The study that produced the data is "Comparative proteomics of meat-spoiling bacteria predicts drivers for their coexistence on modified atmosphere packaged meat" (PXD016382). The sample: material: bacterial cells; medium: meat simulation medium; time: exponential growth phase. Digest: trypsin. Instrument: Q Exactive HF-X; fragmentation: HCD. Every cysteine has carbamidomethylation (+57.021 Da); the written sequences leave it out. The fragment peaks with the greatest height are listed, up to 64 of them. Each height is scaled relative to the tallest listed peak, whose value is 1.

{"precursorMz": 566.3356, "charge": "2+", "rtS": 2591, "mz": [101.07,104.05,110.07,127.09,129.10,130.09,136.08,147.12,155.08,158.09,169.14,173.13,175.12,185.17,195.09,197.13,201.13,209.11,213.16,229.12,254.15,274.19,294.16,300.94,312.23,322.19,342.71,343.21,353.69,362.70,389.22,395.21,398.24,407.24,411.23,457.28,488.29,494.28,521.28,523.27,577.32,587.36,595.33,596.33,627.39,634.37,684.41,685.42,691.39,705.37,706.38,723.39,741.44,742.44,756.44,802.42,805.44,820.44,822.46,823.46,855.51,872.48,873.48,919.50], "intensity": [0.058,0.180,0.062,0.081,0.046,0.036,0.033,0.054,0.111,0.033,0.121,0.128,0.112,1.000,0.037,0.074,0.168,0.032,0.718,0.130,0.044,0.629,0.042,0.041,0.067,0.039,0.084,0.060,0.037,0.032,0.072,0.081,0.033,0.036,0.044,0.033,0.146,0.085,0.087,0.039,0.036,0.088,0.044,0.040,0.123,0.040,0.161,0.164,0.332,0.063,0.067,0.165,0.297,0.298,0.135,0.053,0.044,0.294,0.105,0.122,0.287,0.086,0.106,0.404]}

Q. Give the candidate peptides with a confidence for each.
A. VIVEGINM[Oxidation]IK, very strong, 99%

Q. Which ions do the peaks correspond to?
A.
immonium M	104.05
y1-H2O	129.10
y1-NH3	130.09
y1	147.12
a2	185.17
b2	213.16
b3	312.23
y3	407.24
y4-CH4SO	457.28
y4	521.28
y6-CH4SO	627.39
y5	634.37
y6	691.39
y7-CH4SO	756.44
y7-H2O	802.42
y7	820.44
y8-CH4SO	855.51
y8	919.50
Probable co-eluting peptide: TVGHVTQVMGPVVDVR [z=3] - y1 175.12, b2 201.13, y2 274.19, y3 389.22, b4 395.21, y4 488.29, b5 494.28, y5 587.36, y6 684.41, b7 723.39, y7 741.44, b8 822.46, y8 872.48